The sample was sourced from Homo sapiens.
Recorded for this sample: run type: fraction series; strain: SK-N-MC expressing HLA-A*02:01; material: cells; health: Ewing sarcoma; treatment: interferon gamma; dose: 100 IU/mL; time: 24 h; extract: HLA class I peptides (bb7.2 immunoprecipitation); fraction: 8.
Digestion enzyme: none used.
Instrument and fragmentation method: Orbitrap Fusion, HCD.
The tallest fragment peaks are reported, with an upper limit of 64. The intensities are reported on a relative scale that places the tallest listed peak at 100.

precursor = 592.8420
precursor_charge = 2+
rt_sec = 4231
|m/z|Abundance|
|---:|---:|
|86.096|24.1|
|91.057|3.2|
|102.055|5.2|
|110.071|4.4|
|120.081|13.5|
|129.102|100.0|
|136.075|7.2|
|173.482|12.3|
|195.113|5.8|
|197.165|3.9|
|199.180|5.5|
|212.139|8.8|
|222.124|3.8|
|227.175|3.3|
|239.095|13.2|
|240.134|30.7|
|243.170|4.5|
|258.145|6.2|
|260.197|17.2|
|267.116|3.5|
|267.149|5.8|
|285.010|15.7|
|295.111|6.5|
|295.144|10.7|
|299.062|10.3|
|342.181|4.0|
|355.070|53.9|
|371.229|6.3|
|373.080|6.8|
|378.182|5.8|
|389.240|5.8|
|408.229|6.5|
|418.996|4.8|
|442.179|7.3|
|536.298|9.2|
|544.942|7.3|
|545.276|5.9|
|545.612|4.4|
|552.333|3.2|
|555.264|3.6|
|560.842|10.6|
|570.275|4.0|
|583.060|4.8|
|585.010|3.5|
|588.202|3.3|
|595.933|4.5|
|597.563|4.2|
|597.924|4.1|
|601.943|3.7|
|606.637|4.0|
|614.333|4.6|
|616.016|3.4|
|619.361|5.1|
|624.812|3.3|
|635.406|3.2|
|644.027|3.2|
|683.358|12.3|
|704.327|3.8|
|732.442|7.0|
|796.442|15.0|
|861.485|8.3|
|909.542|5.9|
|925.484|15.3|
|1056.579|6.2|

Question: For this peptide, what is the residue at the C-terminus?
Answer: That is leucine or isoleucine (L/I).

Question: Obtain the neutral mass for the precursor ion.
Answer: It is 1183.669 Da, since (m/z − 1.00728) × 2 gives that value.

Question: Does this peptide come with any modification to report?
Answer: Yes, the peptide has oxidation on M2.

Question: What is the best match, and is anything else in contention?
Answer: KM(ox)FFLIEKI
Match confidence: 0.99

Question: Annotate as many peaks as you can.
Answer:
ion	m/z
y2	260.197
y3	389.240
y7	909.542
y8	1056.579
b4	570.275
b5	683.358
b5²⁺	342.181
b6	796.442
b7	925.484
y2-NH3	243.170
y3-H2O	371.229
b2-CH4SO	212.139
b5-CH4SO	619.361
b6-CH4SO	732.442
b7-CH4SO	861.485
precursor-CH4SO²⁺	560.842
internal FFL	408.229
internal M(ox)FF	442.179
internal M(ox)FFL	555.264
imm L/I	86.096
imm E	102.055
imm F	120.081

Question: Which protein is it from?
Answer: Interferon-induced GTP-binding protein Mx2 (MX2, P20592), residues 418 to 426.